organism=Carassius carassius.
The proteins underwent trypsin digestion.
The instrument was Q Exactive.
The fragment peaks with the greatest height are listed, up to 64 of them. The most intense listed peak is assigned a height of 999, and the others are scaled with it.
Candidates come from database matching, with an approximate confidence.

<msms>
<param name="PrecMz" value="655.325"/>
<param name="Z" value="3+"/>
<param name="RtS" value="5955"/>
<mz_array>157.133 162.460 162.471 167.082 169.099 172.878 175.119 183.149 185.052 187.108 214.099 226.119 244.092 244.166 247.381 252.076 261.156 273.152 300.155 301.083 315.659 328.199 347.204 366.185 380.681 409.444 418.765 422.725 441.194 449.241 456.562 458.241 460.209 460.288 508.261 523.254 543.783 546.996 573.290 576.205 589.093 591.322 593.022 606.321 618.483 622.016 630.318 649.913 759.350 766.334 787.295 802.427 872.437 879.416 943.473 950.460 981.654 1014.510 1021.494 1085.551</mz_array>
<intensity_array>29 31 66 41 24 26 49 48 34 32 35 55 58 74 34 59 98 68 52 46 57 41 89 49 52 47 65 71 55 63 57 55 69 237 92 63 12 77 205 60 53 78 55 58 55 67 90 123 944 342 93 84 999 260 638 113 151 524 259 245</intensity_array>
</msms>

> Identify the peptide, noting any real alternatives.
HGHAGIGELAAALNEFDNK
Match probability: 99%

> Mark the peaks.
261.156,y2 +NK
523.254,y4 +FD
766.334,y6 +NE
879.416,y7 +L
950.460,y8 +A
1021.494,y9 +A
460.209,b5
573.290,b6 +I
630.318,b7 +G
315.659,b7^2
759.350,b8 +E
872.437,b9 +L
943.473,b10 +A
1014.510,b11 +A
1085.551,b12 +A
244.092,int. NE
300.155,int. IGE

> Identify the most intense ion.
The identity of the m/z 872.437 peak is b9: the first 9 residues (HGHAGIGEL), charge 1+.